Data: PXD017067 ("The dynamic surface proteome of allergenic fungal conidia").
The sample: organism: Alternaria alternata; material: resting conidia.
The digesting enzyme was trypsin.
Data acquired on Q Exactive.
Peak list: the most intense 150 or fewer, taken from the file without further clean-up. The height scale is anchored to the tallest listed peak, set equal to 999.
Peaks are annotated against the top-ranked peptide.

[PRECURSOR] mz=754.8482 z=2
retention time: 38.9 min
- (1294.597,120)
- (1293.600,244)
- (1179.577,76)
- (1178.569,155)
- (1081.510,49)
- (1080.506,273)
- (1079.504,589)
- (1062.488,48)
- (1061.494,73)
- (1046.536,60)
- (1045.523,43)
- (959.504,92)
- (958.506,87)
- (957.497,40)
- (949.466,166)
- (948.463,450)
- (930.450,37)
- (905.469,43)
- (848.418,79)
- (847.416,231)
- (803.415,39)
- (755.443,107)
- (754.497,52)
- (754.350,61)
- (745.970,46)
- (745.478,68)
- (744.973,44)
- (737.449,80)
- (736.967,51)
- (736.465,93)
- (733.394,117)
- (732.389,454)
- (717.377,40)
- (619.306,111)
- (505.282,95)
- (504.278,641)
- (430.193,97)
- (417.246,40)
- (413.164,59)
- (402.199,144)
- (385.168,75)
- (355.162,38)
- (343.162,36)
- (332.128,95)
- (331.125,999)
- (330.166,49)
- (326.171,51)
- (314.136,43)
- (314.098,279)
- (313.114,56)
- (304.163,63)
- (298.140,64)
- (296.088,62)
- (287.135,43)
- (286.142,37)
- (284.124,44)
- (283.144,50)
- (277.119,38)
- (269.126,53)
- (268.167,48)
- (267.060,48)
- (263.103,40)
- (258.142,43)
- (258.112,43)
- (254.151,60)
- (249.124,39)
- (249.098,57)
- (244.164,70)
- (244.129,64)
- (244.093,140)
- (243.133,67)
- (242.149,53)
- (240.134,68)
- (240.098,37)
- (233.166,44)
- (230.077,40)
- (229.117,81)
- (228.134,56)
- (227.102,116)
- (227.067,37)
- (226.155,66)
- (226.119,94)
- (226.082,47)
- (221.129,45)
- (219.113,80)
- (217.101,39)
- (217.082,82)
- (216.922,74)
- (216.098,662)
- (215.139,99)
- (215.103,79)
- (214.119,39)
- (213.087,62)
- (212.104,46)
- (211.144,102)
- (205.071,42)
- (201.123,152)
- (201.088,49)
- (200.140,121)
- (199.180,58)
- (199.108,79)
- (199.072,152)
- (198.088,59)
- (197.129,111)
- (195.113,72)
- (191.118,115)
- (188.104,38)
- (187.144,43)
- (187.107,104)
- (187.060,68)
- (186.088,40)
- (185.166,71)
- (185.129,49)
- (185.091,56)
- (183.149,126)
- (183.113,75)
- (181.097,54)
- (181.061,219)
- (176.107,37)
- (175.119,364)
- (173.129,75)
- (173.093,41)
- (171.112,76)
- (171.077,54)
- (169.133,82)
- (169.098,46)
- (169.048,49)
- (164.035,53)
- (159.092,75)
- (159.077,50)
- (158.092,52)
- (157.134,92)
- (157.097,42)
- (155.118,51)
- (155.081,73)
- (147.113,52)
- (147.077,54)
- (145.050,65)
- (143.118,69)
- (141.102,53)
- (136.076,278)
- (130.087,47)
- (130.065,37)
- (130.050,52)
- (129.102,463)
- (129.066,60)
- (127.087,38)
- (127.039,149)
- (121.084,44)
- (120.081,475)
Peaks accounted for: 175.119 (y1 +R); 304.163 (y2 +E); 417.246 (y3 +L); 504.278 (y4 +S); 619.306 (y5 +D); 732.389 (y6 +L); 847.416 (y7 +D); 948.463 (y8 +T); 1079.504 (y9 +M); 1178.569 (y10 +V); 1293.600 (y11 +D); 216.098 (b2 +SQ); 331.125 (b3 +D); 430.193 (b4 +V); 158.092 (y1-NH3); 287.135 (y2-NH3); 930.450 (y8-H2O); 1061.494 (y9-H2O); 198.088 (b2-H2O); 199.072 (b2-NH3); 313.114 (b3-H2O); 314.098 (b3-NH3); 413.164 (b4-NH3); 188.104 (a2); 402.199 (a4); 173.129 (int SL-CO); 183.113 (int SL-H2O); 187.107 (int DV-CO); 201.123 (int SL); 215.103 (int DV); 215.139 (int LE-CO); 217.082 (int TD); 229.117 (int DL); 243.133 (int LE); 244.093 (int QD); 330.166 (int TDL); 343.162 (int QDV); 217.101 (b2+i); 332.128 (b3+i); 505.282 (y4+i); 733.394 (y6+i); 848.418 (y7+i); 949.466 (y8+i); 1080.506 (y9+i); 1081.510 (y9+2i); 1179.577 (y10+i); 1294.597 (y11+i)
Leading candidate: SQDVMTDLDSLER
Probability: 99%
PTMs: none | Monoisotopic mass: 1507.6824 Da | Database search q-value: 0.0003 | From protein: Eukaryotic translation initiation factor 3 subunit F (AA0117_g10917, A0A177D520) | Position in protein: 208-220 | Residues whose order the peaks leave open: S1-Q2